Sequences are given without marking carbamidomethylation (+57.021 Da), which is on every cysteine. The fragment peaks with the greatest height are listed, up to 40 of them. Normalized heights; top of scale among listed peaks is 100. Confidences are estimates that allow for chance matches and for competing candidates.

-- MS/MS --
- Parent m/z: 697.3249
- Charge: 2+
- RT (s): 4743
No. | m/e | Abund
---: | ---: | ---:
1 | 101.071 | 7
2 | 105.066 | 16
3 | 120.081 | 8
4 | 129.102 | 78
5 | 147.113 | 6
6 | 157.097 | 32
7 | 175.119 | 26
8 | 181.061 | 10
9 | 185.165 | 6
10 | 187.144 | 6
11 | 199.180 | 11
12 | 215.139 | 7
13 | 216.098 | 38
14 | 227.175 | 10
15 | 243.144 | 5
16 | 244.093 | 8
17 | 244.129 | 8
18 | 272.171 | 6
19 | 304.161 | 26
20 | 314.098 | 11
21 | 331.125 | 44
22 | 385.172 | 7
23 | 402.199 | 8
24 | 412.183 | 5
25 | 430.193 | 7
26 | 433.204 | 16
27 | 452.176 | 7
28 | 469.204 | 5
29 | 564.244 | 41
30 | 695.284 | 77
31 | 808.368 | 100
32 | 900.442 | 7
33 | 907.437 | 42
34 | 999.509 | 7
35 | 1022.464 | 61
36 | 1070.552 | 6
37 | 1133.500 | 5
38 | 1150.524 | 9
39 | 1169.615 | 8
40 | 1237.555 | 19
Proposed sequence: GVSQDVLMMEER, 99%
Modifications: none | Calculated mass: 1392.6377 Da | Precursor error: -1.8 ppm | Explained intensity: 81% | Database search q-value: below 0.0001 | Source protein: Canalicular multispecific organic anion transporter 1 (abcc2, A0A8P4K7F6) | Observed mass: 1392.635 Da | Order not fixed by the main ion series: G1-V2
Matched peaks: [(175.119, "y1"), (304.161, "y2"), (433.204, "y3"), (564.244, "y4"), (695.284, "y5"), (808.368, "y6"), (907.437, "y7"), (1022.464, "y8"), (1150.524, "y9"), (1237.555, "y10"), (157.097, "b2"), (244.129, "b3"), (1133.500, "y9-NH3"), (469.204, "b5-H2O"), (129.102, "a2"), (216.098, "SQ internal"), (244.093, "QD internal"), (331.125, "SQD internal"), (430.193, "VSQD internal"), (101.071, "Imm-Q")]

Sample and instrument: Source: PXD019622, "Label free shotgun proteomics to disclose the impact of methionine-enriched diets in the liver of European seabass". Sample: Dicentrarchus labrax. Recorded for this sample: material: liver; time: 85 days of feeding. The proteins were cleaved with trypsin. Instrument for these spectra: Q Exactive.